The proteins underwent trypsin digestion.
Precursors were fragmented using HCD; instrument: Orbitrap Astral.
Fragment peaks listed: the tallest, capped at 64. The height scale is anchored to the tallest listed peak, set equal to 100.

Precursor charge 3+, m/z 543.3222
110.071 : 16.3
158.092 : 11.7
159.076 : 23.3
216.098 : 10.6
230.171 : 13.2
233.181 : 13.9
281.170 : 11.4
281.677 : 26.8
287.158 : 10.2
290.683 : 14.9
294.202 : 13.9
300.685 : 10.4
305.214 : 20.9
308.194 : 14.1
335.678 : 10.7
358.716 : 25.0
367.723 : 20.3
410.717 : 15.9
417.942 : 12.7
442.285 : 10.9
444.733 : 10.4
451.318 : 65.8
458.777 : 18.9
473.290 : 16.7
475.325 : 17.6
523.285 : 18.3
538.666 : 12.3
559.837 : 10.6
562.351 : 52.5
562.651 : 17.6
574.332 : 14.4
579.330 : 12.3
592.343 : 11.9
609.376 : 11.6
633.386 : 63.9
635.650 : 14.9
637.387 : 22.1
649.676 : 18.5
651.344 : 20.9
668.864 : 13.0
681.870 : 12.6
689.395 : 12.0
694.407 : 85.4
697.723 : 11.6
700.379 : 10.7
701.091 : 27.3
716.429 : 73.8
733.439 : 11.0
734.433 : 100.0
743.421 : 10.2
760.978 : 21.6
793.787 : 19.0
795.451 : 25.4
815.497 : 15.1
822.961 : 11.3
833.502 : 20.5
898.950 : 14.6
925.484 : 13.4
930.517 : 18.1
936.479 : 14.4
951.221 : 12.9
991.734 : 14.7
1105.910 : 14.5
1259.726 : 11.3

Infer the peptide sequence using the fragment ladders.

Precursor at m/z 543.3222 and 3+, hence neutral mass 1626.945 Da.

y ladder, read from the C-terminal end, beginning with water plus a proton (19.018):
y1 451.318: +432.300 = K(+304.21)
y? 637.387: +186.069 = a gap that could be W, or A + D, or E + G
y? 694.407: +57.020 = G
y? 795.451: +101.044 = T
From the last y ion to the intact peptide (MH+): 832.50 = a gap, left open

Starting from a proton (1.007), the b series reads from the N-terminus:
b2 475.325: +474.318 = a gap that could be A + V, or G + L/I, after taking off the terminal +304.21
b3 562.351: +87.026 = S
b4 633.386: +71.035 = A
b5 734.433: +101.047 = T
b6 833.502: +99.069 = V

Partial sequence: <474.318>SATVTG<186.069>K(tmtpro).

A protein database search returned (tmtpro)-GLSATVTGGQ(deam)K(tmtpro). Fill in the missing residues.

474.318: (tmtpro)-GL, 474.313 by calculation
186.069: GQ(deam), 186.064 by calculation
Calculated mass 1626.944 Da; observed 1626.945 Da.

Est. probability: 0.98
Ion assignments: 451.32 y1 | 290.68 y2++ | 637.39 y3 | 694.41 y4 | 795.45 y5 | 475.33 b2 | 562.35 b3 | 633.39 b4 | 734.43 b5 | 833.50 b6 | 716.43 b5-H2O | 815.50 b6-H2O | 159.08 int(SA) | 216.10 int(TGG) | 305.21 tag ion